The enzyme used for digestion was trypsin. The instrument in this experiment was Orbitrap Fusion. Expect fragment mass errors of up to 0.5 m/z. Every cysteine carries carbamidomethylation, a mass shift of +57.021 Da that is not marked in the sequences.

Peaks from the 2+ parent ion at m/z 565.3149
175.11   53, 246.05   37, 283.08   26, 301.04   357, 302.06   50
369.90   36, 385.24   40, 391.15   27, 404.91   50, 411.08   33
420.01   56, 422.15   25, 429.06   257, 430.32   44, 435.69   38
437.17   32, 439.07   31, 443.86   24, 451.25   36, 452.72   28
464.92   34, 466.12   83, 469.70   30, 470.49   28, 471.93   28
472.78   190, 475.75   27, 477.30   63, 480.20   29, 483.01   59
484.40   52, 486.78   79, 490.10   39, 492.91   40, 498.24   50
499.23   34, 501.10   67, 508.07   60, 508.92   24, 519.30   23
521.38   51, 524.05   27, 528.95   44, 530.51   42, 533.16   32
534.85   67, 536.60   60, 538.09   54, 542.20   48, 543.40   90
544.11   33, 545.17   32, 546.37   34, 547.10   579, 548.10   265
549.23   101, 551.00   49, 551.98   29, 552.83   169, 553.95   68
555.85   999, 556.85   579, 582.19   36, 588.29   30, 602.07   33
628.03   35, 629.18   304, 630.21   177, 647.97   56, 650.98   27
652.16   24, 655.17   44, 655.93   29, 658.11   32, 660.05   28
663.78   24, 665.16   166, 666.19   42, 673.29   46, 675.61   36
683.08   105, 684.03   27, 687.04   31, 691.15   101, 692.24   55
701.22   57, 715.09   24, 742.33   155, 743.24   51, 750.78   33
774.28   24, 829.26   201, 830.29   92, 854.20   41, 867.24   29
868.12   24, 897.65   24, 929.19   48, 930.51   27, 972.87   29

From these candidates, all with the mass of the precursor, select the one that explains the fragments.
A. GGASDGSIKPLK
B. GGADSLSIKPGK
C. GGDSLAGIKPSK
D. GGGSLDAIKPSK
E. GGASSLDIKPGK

GGADSLSIKPGK (B). b and y ions matched to peaks: 6 for A, 12 for B, 6 for C, 4 for D and 9 for E.

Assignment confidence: very high, 99%
Fragment matches:
* 301.04 = y3 or b4
* 369.90 = b5-H2O
* 429.06 = y4
* 472.78 = y9^2
* 501.10 = b6
* 542.20 = y5
* 555.85 = precursor-H2O^2
* 629.18 = y6
* 683.08 = b8-H2O
* 684.03 = b8-H2O isotope
* 701.22 = b8
* 742.33 = y7
* 743.24 = y7 isotope
* 829.26 = b9 or y8